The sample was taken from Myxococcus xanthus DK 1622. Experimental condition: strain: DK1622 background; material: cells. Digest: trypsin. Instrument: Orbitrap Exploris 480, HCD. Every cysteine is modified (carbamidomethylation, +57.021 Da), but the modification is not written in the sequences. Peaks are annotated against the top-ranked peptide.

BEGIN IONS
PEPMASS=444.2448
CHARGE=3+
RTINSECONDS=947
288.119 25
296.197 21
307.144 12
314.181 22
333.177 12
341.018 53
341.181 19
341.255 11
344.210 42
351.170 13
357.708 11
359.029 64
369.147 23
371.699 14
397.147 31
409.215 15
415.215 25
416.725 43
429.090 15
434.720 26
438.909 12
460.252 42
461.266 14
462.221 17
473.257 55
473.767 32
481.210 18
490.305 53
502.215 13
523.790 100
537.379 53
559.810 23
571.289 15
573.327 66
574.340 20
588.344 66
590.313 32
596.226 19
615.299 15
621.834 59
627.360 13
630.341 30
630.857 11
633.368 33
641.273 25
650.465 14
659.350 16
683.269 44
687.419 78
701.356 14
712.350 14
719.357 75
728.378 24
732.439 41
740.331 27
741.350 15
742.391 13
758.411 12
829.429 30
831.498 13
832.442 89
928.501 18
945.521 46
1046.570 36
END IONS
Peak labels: y3 +N(deam)AK 333.177; y4 +E 462.221; y5 +K 590.313; y6 +E 719.357; y7 +L 832.442; y7^2 416.725; y8 +L 945.521; y9 +T 1046.570; y9^2 523.790; y10^2 +V 573.327; y11^2 +N 630.341; y6-H2O 701.356; y8-NH3 928.501; y11-NH3^2 621.834; internal EKEN(deam) 502.215
Peptide call: ANVTLLEKEN(deam)AK
Probability correct: 95%
Alternative assignments: nothing close
Error: -1.1 ppm; Intensity explained: 33%; Bonds covered: 9 of 11; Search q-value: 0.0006; Source protein: PspA/IM30 family protein (MXAN_5703, Q1D0I2); Species: Myxococcus xanthus